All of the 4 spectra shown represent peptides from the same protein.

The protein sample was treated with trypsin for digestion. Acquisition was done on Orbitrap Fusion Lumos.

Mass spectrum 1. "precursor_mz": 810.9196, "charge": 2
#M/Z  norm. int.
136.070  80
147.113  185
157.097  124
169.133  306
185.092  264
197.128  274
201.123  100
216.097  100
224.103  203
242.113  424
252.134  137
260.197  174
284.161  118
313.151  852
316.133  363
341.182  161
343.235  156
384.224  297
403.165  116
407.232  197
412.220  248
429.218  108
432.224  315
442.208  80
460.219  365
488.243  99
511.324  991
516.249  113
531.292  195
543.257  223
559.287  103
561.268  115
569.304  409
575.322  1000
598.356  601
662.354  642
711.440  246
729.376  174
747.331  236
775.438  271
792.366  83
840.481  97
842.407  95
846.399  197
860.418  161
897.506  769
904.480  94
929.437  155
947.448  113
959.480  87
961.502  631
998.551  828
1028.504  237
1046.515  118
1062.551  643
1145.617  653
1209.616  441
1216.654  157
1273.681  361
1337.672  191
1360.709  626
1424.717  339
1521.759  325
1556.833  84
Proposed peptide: VPSGAFTGEISPAM(ox)IK
Confidence in the match: 0.99
Ion assignments:
147.113,y1
260.197,y2
407.232,y3
575.322,y5
662.354,y6
775.438,y7
904.480,y8
961.502,y9
1062.551,y10
1209.616,y11
1337.672,y13
1424.717,y14
1521.759,y15
197.128,b2
284.161,b3
341.182,b4
412.220,b5
559.287,b6
846.399,b9
959.480,b10
1046.515,b11
343.235,y3-CH4SO
511.324,y5-CH4SO
598.356,y6-CH4SO
711.440,y7-CH4SO
840.481,y8-CH4SO
897.506,y9-CH4SO
998.551,y10-CH4SO
1145.617,y11-CH4SO
1216.654,y12-CH4SO
1273.681,y13-CH4SO
1360.709,y14-CH4SO
1028.504,b11-H2O
169.133,a2
384.224,a5
531.292,a6
216.097,internal SGA
224.103,internal PSG-H2O
242.113,internal PSG
313.151,internal PSGA
316.133,internal PAM(ox)
403.165,internal SPAM(ox)
429.218,internal PAM(ox)I
460.219,internal PSGAF
561.268,internal PSGAFT

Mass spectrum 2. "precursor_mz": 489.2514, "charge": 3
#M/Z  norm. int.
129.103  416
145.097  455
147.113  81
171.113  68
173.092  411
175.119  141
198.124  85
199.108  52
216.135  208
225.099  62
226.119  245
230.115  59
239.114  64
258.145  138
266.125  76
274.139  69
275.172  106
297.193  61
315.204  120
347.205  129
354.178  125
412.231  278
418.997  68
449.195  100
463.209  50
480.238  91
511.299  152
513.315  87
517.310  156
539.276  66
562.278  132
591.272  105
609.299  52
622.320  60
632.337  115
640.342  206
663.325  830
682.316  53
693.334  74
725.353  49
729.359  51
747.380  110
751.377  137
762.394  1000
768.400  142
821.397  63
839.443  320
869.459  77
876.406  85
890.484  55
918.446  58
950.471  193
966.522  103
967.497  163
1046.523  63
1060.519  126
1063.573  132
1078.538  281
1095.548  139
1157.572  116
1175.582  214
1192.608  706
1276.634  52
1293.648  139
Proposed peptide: TATPQQAQEVHQK
Confidence in the match: 0.99
Ion assignments:
147.113,y1
275.172,y2
412.231,y3
511.299,y4
640.342,y5
768.400,y6
839.443,y7
967.497,y8
1095.548,y9
1192.608,y10
1293.648,y11
173.092,b2
274.139,b3
129.103,y1-H2O
258.145,y2-NH3
751.377,y6-NH3
950.471,y8-NH3
1078.538,y9-NH3
539.276,y9-H2O++
1175.582,y10-NH3
1276.634,y11-NH3
609.299,b6-H2O
145.097,a2
171.113,internal TP-CO
198.124,internal PQ-CO
199.108,internal TP
226.119,internal PQ
266.125,internal HQ
354.178,internal PQQ
682.316,internal PQQAQE

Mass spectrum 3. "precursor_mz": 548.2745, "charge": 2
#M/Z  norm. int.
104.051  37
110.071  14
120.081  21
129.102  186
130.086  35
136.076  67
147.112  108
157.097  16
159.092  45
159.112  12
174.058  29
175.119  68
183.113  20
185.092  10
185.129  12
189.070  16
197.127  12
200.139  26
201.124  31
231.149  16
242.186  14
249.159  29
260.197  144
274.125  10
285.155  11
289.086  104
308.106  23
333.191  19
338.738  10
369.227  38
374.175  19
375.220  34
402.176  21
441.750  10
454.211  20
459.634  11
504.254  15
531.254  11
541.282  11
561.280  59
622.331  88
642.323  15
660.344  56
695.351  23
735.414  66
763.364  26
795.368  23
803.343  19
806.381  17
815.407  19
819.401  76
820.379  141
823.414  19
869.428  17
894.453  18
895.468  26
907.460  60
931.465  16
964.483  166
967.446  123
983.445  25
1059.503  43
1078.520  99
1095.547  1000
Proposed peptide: KFC(cam)VGGNWK
Confidence in the match: 0.99
Ion assignments:
147.112,y1
333.191,y2
504.254,y4
561.280,y5
660.344,y6
820.379,y7
967.446,y8
763.364,b7
129.102,y1-H2O
130.086,y1-NH3
803.343,y7-NH3
402.176,y7-NH3++
120.081,Imm-F
159.092,Imm-W
Likely co-fragmented peptide: LC(cam)QLQC(cam)FK [z=2] - y3 454.211, y5 695.351, y6 823.414, y7 983.445

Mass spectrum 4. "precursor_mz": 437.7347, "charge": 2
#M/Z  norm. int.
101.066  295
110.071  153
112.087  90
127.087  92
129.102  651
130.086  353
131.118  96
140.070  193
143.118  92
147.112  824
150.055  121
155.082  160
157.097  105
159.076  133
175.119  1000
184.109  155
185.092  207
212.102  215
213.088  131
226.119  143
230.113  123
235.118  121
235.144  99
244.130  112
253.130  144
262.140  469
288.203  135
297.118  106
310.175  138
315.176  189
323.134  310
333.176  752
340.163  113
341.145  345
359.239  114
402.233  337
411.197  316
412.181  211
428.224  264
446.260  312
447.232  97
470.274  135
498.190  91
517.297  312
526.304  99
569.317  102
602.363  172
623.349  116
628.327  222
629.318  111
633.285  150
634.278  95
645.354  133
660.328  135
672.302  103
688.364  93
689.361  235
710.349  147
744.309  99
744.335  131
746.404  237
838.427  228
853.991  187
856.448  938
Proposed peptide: QTQAIADK
Confidence in the match: 0.99
Ion assignments:
147.112,y1
262.140,y2
333.176,y3
446.260,y4
517.297,y5
645.354,y6
746.404,y7
230.113,b2
129.102,y1-H2O
130.086,y1-NH3
244.130,y2-H2O
628.327,y6-NH3
212.102,b2-H2O
213.088,b2-NH3
340.163,b3-H2O
341.145,b3-NH3
411.197,b4-H2O
412.181,b4-NH3
710.349,b7-H2O

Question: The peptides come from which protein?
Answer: Triosephosphate isomerase (g.35302, A0A1B6FCS1, Cuerna arida).

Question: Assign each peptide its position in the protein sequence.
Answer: KFCVGGNWK (4-12), VPSGAFTGEISPAMIK (68-83), QTQAIADK (145-152), TATPQQAQEVHQK (174-186).

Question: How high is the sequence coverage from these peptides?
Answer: They cover 46 of 247 residues (19%).